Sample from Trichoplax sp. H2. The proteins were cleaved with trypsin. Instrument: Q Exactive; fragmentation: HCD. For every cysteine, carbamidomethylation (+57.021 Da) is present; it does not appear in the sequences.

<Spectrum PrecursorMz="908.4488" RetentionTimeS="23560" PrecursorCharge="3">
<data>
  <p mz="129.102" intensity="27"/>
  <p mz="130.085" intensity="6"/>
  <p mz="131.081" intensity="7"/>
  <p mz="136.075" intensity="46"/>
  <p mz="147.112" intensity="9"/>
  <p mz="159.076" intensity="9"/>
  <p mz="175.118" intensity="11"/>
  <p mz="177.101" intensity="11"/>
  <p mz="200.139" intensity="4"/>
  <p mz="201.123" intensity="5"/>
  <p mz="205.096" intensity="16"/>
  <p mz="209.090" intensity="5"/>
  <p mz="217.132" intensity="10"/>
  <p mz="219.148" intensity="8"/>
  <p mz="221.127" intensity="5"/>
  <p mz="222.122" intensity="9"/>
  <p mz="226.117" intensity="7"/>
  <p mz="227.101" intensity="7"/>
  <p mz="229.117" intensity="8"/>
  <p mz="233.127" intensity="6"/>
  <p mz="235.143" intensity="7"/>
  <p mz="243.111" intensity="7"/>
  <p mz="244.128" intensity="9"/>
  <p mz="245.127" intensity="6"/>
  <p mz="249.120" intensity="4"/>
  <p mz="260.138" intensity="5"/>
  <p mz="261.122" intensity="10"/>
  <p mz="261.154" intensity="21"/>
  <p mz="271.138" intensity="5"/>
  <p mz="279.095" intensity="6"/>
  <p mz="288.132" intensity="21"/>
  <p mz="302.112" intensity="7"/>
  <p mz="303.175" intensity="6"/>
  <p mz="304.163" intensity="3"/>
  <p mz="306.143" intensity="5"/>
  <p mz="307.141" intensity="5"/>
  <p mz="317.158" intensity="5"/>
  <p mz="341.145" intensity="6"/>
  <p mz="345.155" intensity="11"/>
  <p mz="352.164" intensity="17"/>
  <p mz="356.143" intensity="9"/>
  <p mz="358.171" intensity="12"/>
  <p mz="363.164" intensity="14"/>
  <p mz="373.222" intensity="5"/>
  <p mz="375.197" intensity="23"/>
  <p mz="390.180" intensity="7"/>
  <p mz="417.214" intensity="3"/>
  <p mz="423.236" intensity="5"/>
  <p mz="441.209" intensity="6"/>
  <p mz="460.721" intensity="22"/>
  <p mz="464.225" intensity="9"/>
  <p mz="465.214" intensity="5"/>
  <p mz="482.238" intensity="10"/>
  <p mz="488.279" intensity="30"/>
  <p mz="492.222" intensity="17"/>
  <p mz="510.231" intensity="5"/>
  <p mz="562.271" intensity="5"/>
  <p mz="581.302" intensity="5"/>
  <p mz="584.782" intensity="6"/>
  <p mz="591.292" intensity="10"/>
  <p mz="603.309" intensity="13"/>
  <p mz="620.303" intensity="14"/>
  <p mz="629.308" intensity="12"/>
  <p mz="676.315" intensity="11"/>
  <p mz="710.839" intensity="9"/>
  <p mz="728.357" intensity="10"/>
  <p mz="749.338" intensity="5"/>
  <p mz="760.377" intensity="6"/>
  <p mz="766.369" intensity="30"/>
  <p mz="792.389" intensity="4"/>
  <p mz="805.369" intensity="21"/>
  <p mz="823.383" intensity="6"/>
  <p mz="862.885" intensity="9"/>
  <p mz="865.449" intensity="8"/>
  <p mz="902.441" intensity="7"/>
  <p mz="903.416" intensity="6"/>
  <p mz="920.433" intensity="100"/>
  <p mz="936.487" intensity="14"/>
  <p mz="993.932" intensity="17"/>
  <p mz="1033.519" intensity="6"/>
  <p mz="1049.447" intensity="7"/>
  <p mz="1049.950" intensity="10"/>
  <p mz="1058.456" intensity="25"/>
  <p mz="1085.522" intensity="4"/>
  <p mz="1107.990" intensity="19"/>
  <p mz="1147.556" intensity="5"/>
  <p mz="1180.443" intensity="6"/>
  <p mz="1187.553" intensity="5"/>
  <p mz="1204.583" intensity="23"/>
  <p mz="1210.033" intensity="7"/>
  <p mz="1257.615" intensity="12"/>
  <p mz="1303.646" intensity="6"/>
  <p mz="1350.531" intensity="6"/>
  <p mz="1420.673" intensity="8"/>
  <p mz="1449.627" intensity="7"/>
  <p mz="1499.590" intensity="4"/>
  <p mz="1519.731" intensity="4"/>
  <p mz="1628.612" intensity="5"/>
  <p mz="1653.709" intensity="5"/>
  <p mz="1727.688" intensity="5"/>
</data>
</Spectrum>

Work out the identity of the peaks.
y_1 = 175.118, y_2 = 303.175, y_4 = 562.271, y_5 = 676.315, y_6 = 823.383, y_7 = 920.433, y_7^2 = 460.721, y_8 = 1033.519, y_9 = 1147.556, y_10 = 1204.583, y_11 = 1303.646, b_3 = 373.222, b_6 = 728.357, b_9 = 1085.522, b_11 = 1257.615, b_11^2 = 629.308, b_12 = 1420.673, b_12^2 = 710.839, b_13 = 1519.731, b_13^2 = 760.377, b_16^2 = 902.441, y_7-NH3 = 903.416, y_10-NH3 = 1187.553, b_5-H2O = 581.302, b_10-H2O^2 = 584.782, b_11-H2O^2 = 620.303, internal VGN = 271.138, internal PEE = 356.143, Imm-Y = 136.075

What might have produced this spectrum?
1) KPFPEEPPYTAYVGNLPFNCVQR (confidence 99%)
Likely co-fragmented peptide: GTFGFVEFDDSRDAEDAVYDLNNK, charge 3, m/z 908.74; its peaks: y_1 = 147.112, b_2 = 159.076, y_2 = 261.154, b_3 = 306.143, b_4 = 363.164, y_3 = 375.197, y_4 = 488.279, b_5 = 510.231, y_5 = 603.309, y_6 = 766.369